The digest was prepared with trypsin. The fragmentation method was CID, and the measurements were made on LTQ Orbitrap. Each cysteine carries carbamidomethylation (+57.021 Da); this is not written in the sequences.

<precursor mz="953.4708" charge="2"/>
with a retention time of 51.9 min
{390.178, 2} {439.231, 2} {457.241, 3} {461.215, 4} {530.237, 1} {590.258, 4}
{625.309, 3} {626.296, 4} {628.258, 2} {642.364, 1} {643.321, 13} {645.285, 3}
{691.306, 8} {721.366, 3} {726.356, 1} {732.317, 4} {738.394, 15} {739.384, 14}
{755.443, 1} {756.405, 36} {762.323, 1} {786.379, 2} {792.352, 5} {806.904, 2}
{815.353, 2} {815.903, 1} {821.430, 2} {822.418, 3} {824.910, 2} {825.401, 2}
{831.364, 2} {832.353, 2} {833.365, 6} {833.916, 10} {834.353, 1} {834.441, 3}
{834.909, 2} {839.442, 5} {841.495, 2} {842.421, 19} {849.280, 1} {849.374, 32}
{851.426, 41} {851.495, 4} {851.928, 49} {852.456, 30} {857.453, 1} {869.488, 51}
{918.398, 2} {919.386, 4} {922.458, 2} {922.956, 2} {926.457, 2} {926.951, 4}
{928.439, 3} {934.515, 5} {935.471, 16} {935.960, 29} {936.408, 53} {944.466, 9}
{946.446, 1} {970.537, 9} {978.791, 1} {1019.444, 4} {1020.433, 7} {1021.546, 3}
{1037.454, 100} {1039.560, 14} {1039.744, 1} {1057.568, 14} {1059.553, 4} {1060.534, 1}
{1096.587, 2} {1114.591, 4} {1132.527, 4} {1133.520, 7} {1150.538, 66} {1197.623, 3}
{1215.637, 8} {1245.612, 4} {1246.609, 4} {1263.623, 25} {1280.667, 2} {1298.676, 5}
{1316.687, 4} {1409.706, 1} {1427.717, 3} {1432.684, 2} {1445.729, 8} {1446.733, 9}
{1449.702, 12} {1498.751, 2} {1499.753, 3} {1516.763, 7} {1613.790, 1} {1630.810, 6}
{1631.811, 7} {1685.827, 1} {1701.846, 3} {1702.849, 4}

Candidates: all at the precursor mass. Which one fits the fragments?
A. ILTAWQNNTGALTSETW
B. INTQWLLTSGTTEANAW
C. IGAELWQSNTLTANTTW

Answer: B
In terms of matched b and y ions, the counts are 1 for A, 24 for B and 2 for C.

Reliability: confident
Annotated peaks:
mz,ion
390.178,y3
439.231,b4-H2O
457.241,b4
461.215,y4
530.237,internal NTQW
590.258,y5
625.309,b5-H2O
626.296,b5-NH3
643.321,b5
691.306,y6
738.394,b6-H2O
739.384,b6-NH3
756.405,b6
792.352,y7
831.364,y8-H2O
832.353,y8-NH3
841.495,a7
849.374,y8
852.456,b7-NH3
869.488,b7
918.398,y9-H2O
919.386,y9-NH3
936.408,y9
944.466,precursor-H2O++
970.537,b8
1019.444,y10-H2O
1020.433,y10-NH3
1037.454,y10
1039.560,b9-H2O
1057.568,b9
1096.587,b10-H2O
1114.591,b10
1132.527,y11-H2O
1133.520,y11-NH3
1150.538,y11
1197.623,b11-H2O
1215.637,b11
1245.612,y12-H2O
1246.609,y12-H2O 13C
1263.623,y12
1298.676,b12-H2O
1316.687,b12
1427.717,b13-H2O
1432.684,y13-NH3
1445.729,b13
1446.733,b13 13C
1449.702,y13
1498.751,b14-H2O
1499.753,b14-H2O 13C
1516.763,b14
1613.790,b15-NH3
1630.810,b15
1631.811,b15 13C
1701.846,b16
1702.849,b16 13C